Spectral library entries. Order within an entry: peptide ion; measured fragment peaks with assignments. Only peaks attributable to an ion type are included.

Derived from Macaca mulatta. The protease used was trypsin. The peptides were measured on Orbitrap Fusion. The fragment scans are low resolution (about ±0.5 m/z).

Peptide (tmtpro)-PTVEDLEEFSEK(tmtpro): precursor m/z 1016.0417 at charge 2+
451.3 <474> (y1)
602.3 <422> (b3)
667.4 <552> (y3)
731.4 <513> (b4)
814.5 <632> (y4)
818.4 <414> (a5)
846.4 <1000> (b5)
847.5 <327> (b5 iso1)
943.4 <625> (y5)
959.5 <304> (b6)
1072.5 <396> (y6)
1088.5 <454> (b7)
1089.5 <340> (b7 iso1)
1185.6 <894> (y7)
1186.5 <655> (y7 iso1)
1217.6 <559> (b8)
1218.6 <284> (b8 iso1)
1300.7 <584> (y8)
1301.6 <324> (y8 iso1)
1364.6 <547> (b9)
1365.6 <237> (b9 iso1)
1429.6 <627> (y9)
1430.6 <439> (y9 iso1)
1580.8 <240> (b11)
Certainty: confident, 99%